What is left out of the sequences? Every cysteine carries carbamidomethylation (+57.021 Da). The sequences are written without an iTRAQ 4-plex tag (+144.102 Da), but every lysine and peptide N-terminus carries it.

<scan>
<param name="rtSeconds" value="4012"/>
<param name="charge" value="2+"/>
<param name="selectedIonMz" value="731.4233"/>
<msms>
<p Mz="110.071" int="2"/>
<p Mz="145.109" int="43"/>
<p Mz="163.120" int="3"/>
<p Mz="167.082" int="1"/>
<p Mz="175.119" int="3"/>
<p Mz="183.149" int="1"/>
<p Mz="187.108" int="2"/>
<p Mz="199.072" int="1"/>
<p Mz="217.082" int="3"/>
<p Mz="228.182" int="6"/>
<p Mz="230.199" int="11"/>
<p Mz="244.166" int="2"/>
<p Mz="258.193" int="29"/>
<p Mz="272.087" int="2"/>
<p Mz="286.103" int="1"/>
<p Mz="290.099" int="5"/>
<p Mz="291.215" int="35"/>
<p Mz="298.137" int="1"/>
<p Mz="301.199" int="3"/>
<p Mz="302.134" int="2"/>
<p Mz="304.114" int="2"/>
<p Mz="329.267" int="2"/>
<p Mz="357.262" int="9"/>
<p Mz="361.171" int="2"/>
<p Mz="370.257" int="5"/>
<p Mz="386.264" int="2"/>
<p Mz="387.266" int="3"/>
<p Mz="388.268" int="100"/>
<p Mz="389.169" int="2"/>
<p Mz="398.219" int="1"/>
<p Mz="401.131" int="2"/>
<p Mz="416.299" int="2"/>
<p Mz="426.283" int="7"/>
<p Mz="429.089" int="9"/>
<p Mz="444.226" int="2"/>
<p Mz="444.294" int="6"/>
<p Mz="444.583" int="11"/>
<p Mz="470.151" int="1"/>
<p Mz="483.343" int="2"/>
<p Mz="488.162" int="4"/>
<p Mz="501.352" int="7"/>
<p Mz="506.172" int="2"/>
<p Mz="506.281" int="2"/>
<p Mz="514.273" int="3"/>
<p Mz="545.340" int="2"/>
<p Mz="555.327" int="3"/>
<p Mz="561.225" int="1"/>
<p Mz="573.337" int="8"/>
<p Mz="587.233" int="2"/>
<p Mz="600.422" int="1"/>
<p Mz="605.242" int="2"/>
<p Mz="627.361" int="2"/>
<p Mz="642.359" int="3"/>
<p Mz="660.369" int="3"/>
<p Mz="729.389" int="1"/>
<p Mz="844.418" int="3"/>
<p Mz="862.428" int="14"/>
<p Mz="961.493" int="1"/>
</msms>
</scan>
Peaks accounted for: 291.215 [y1], 388.268 [y2], 501.352 [y3], 600.422 [y4], 258.193 [b1], 357.262 [b2], 444.294 [b3], 573.337 [b4], 660.369 [b5], 862.428 [b7], 961.493 [b8], 370.257 [y2-18], 483.343 [y3-18], 426.283 [b3-18], 555.327 [b4-18], 642.359 [b5-18], 729.389 [b6-18], 844.418 [b7-18], 230.199 [a1], 329.267 [a2], 416.299 [a3], 545.340 [a4], 187.108 [internal-VS], 199.072 [internal-SE-18], 217.082 [internal-SE], 272.087 [internal-SSD-18], 286.103 [internal-SES-18], 290.099 [internal-SSD], 302.134 [internal-SDV], 304.114 [internal-SES], 389.169 [internal-SSDV], 145.109 [intact tag]
Peptide call: LVSESSDVLPK
How sure: very high, 99%
Formula: C59[13C]6H112N14[15N]2O21
Monoisotopic mass: 1460.8330 Da
Share of listed intensity explained: 81%
Bond coverage: 9 of 10
Source protein: Keratin, type II cytoskeletal 8 (KRT8, P05787)
Taxon: Homo sapiens
Precursor neutral mass: 1460.832 Da

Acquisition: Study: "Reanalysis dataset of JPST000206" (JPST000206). Organism of origin: Homo sapiens. IMAC phosphopeptide enrichment, iTRAQ labelling (metastatic 116/117, parent 114/115), SCX fractionation, reversed-phase LC-MS/MS on LTQ Orbitrap Velos with HCD or CID fragmentation. Sample conditions: strain: HCT116; material: cells; extract: IMAC phosphopeptide enrichment; itraq mix: metastatic clone (116, 117) and non-metastatic parent clone (114, 115). Digestion of the proteins employed trypsin. For these measurements the instrument was LTQ Orbitrap Velos.